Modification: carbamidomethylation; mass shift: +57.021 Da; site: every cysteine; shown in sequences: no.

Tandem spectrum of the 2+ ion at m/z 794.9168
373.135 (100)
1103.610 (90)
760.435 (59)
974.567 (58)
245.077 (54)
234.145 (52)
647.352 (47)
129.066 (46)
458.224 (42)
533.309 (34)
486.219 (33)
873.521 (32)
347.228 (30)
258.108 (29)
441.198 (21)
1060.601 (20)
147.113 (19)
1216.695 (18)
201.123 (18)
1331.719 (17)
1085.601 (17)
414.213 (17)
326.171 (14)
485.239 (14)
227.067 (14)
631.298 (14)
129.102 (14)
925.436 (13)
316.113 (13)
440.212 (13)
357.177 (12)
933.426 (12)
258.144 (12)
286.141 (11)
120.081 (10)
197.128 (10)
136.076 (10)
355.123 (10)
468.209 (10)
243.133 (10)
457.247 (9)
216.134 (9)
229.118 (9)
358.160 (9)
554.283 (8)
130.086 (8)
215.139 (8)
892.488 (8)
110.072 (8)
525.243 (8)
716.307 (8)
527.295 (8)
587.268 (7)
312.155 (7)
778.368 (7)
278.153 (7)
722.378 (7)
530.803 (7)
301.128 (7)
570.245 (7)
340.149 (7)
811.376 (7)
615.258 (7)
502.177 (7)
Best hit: GAEDIETLLNWLSK
Assignment confidence: high, 99%
Next best: n/a
Precursor error: +2.9 ppm | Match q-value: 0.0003 | Source protein: Lysosomal Pro-X carboxypeptidase (PSYICH_LOCUS4992, A0A9P0CNG3) | Residues: 257-270 | Organism: Psylliodes chrysocephalus | Precursor neutral mass: 1587.819 Da | Stretches of unproven order: G1-A2
Explained peaks: 129.066 b2, 129.102 y1-H2O, 130.086 y1-NH3, 147.113 y1, 197.128 TL-H2O internal, 201.123 LS internal, 215.139 TL internal, 216.134 y2-H2O, 227.067 ED-H2O internal, 229.118 DI internal, 234.145 y2, 243.133 IE internal, 245.077 ED internal, 258.108 b3, 301.128 NW internal, 316.113 AED internal, 340.149 EDI-H2O internal, 347.228 y3, 355.123 b4-H2O, 358.160 EDI internal, 373.135 b4, 414.213 LNW internal, 458.224 a5, 468.209 b5-H2O, 486.219 b5, 527.295 LLNW internal, 533.309 y4, 587.268 a6, 615.258 b6, 647.352 y5, 716.307 b7, 722.378 y12-NH3 2+, 760.435 y6, 811.376 b8-H2O, 873.521 y7, 974.567 y8, 1085.601 y9-H2O, 1103.610 y9, 1216.695 y10, 1331.719 y11

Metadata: Taxon: Psylliodes chrysocephalus. Recorded for this sample: material: whole body, adult females (pool of 4). Enzymatic digestion was performed using trypsin. Instrument used: Q Exactive. Fragmentation used: HCD.